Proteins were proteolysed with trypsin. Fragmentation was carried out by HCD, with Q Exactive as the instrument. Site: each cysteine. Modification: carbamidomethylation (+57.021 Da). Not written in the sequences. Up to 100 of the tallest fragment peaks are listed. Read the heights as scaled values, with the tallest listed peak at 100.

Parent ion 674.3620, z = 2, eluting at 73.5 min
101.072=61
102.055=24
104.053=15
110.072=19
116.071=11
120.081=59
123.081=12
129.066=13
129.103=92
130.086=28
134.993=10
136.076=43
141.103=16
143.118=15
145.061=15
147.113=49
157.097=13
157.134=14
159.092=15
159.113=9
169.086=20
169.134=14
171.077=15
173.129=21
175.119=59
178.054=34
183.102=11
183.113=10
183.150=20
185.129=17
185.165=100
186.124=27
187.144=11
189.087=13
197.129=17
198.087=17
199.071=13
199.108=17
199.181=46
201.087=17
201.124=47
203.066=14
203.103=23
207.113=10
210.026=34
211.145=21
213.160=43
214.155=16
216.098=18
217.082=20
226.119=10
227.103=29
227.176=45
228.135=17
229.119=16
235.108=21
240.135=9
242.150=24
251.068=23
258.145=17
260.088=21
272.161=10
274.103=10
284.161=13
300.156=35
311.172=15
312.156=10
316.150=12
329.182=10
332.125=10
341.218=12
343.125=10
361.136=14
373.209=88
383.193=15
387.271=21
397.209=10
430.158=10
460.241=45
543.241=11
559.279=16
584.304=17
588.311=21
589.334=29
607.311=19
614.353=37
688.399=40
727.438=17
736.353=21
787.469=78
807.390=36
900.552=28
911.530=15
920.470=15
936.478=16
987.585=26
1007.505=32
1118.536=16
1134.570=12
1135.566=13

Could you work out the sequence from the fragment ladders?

The neutral mass is 1346.709 Da for the 2+ precursor at m/z 674.3620.

y fragments, read from the C-terminus, starting with one water and one proton (19.018):
y1 147.113: +128.095 = K
y3 373.209: +226.096 = a gap that could be E + P
y4 460.241: +87.032 = S
y5 607.311: +147.070 = F
y6 736.353: +129.042 = E
y7 807.390: +71.037 = A
y8 920.470: +113.080 = L/I
y9 1007.505: +87.035 = S
y10 1135.566: +128.061 = Q
From: last y ion; to: whole peptide (MH+); difference: 212.15 = a gap that could be L/I + V

b-ion series, N-terminus onward, starting at 1.007 (a proton):
b2 213.160: +212.153 = a gap that could be L/I + V
b3 341.218: +128.058 = Q

Combined: [gap 212.153]QSLAEFS[gap 226.096]K. These steps give only the mass of each gap. L = Leu or Ile.

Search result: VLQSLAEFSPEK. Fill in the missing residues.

212.153 = VL (calculated 212.152)
226.096 = PE (calculated 226.095)
Whole peptide: calculated 1346.708 Da, measured 1346.709.

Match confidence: 99%
Fragment assignments:
y1	147.113
y3	373.209
y4	460.241
y5	607.311
y6	736.353
y7	807.390
y8	920.470
y9	1007.505
y10	1135.566
b2	213.160
b3	341.218
y1-18	129.103
y1-17	130.086
y2-18	258.145
y10-17	1118.536
y10-18^2	559.279
a2	185.165
int SLA	272.161
int LQS-18	311.172
int LQS	329.182
immonium Q	101.072
immonium E	102.055
immonium F	120.081